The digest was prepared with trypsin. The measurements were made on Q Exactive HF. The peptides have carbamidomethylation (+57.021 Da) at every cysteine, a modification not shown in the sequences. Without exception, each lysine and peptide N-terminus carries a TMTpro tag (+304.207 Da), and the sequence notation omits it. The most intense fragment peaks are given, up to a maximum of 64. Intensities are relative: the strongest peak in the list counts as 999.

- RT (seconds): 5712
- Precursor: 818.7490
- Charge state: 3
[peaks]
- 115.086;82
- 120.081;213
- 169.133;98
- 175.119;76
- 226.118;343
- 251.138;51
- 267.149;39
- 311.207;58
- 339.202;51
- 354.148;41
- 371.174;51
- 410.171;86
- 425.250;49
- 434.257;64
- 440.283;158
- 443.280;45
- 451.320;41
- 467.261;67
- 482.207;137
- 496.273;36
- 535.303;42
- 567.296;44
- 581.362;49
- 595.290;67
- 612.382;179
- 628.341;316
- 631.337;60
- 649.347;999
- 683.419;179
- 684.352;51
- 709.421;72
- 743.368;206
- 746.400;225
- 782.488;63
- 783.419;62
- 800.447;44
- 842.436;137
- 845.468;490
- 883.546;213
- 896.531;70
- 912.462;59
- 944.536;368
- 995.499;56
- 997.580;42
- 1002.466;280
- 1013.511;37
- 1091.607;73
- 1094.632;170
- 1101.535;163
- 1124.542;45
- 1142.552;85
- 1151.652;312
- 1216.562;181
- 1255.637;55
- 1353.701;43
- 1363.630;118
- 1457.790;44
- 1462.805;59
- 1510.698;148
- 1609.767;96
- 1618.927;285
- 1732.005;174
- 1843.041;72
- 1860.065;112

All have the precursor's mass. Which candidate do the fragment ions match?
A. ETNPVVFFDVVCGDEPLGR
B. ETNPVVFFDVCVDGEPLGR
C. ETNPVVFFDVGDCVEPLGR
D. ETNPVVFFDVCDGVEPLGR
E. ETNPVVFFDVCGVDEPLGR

Selected: B, ETNPVVFFDVCVDGEPLGR. Count the b and y ions that match: 16 for A, 18 for B, 15 for C, 16 for D and 16 for E.

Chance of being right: 99%
Peak identities:
175.119 y1
628.341 y6
743.368 y7
842.436 y8
1002.466 y9
1101.535 y10
1216.562 y11
1363.630 y12
1510.698 y13
1609.767 y14
434.257 b1
535.303 b2
649.347 b3
746.400 b4
845.468 b5
944.536 b6
1091.607 b7
1353.701 b9
425.250 y4-NH3
631.337 b3-H2O
410.171 int. FFD
120.081 imm F